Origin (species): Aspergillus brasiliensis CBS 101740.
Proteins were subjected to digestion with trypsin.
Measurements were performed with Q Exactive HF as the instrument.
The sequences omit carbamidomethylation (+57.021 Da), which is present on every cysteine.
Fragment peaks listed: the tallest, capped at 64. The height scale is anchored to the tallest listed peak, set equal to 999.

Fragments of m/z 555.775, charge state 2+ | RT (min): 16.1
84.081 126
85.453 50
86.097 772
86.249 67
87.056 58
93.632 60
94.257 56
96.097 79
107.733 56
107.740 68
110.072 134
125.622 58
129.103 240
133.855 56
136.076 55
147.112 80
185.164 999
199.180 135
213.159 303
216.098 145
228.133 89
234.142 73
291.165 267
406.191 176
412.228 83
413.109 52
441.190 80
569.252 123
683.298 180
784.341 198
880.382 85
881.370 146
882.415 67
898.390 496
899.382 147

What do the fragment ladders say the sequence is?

The precursor appears at m/z 555.775 with charge 2+; its neutral mass is 1109.535 Da.

Beginning at water plus a proton (19.018), read the y ions from the C-terminus:
y1 147.112: +128.094 = K
y2 234.142: +87.030 = S
y3 291.165: +57.023 = G
y4 406.191: +115.026 = D
y5 569.252: +163.061 = Y
y6 683.298: +114.046 = N
y7 784.341: +101.043 = T
y8 898.390: +114.049 = N
Interval from the last y ion to the full peptide (MH+): 212.15 = maybe L/I + V; order not shown

Combined: [212.15 Da]NTNYDGSK. These steps give only the mass of each gap.

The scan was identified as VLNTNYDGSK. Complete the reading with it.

212.15 = VL (calculated 212.152)
The whole peptide comes to 1109.535 Da, against 1109.535 measured.

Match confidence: 0.99
Annotation: imm(K-NH3) (84.08) | imm(L/I) (86.10) | imm(N) (87.06) | y(1)-H2O (129.10) | imm(Y) (136.08) | y(1) (147.11) | a(2) (185.16) | b(2) (213.16) | internal-NT (216.10) | internal-LN (228.13) | y(2) (234.14) | y(3) (291.17) | y(4) (406.19) | y(8)-NH3^2 (441.19) | y(5) (569.25) | y(6) (683.30) | y(7) (784.34) | y(8)-H2O (880.38) | y(8)-NH3 (881.37) | y(8) (898.39)